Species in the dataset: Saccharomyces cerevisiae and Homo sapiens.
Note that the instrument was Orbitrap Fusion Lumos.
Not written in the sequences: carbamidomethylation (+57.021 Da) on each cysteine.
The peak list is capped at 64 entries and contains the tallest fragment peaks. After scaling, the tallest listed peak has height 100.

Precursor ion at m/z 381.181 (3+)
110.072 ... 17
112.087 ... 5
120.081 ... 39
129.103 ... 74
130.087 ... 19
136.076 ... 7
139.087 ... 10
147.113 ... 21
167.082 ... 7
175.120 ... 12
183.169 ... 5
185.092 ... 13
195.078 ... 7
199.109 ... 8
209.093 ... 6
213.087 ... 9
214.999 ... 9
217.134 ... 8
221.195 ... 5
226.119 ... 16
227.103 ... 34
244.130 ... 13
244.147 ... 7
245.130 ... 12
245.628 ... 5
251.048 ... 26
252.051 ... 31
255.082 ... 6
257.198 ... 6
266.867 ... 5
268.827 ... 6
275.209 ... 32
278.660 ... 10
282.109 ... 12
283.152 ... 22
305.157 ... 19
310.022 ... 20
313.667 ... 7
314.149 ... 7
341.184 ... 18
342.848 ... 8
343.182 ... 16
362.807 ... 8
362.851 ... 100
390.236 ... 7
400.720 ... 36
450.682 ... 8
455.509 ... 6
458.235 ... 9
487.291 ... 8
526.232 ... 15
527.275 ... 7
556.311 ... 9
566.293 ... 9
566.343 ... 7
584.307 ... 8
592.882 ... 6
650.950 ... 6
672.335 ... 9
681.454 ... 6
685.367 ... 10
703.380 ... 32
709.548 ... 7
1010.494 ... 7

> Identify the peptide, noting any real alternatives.
KDPFS[+79.9663]PDKK
Match probability: 99%
Runners-up: none

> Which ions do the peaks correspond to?
  120.081 Imm-F
  129.103 y1-H2O
  130.087 y1-NH3
  147.113 y1
  226.119 b2-H2O
  227.103 b2-NH3
  244.130 b2
  244.147 y4²⁺
  257.198 y2-H2O
  275.209 y2
  278.660 y5-H3PO4²⁺
  341.184 b3
  390.236 y3
  400.720 y7-H3PO4²⁺
  458.235 y8-H3PO4²⁺
  487.291 y4
  556.311 y5-H3PO4
  703.380 y6-H3PO4

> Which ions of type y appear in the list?
y1, y2, y3 and y4.

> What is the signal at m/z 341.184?
The peak at m/z 341.184 is the ion b3, which here means the first 3 residues (KDP), charge 1+.

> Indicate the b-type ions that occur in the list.
b2 and b3.